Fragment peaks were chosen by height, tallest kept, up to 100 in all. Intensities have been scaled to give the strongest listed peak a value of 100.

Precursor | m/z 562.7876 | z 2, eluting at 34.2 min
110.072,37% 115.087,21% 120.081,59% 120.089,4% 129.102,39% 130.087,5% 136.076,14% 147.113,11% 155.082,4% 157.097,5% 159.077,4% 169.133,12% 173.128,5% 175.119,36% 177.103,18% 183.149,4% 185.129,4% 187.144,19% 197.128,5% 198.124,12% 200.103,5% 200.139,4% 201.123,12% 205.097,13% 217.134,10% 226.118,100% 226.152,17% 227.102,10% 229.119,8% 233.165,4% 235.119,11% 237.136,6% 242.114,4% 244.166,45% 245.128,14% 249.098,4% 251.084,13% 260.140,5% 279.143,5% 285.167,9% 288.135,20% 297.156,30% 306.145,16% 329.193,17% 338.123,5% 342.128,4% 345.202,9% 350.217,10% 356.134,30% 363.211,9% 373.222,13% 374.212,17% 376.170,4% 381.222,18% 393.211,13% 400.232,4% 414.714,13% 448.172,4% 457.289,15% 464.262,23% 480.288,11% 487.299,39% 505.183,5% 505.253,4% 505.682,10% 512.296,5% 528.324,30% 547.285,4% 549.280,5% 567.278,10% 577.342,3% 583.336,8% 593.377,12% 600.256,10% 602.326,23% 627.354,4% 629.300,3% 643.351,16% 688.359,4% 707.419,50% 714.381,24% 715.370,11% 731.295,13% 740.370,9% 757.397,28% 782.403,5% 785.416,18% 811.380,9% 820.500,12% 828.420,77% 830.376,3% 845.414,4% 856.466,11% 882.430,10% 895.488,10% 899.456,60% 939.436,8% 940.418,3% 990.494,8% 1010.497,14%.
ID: PQAPEDLAQR
Match probability: 99%
Competing matches: none found
Mods: none
Elemental formula: C47H77N15O17
Precursor error: -1.4 ppm
Share of listed intensity explained: 30%
Cleavages seen: 6 of 9
Source protein: DNA-directed RNA polymerase II subunit GRINL1A (POLR2M, P0CAP2)
Species: Homo sapiens
Measured neutral mass: 1123.561 Da
Stretches of unproven order: P1-Q2, P4-E5, A8-Q9
Annotation: 226.118: b2, 828.420: y7, 899.456: y8, 487.299: y4, 175.119: y1, 297.156: b3, 602.326: y5, 374.212: y3, 1010.497: y9-NH3, 414.714: y7^2, 198.124: a2, 882.430: y8-NH3, 285.167: y2-H2O, 279.143: b3-H2O, 342.128: int(PED), 505.253: y9-H2O^2

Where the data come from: The sample material stems from Homo sapiens. Fragmentation = HCD.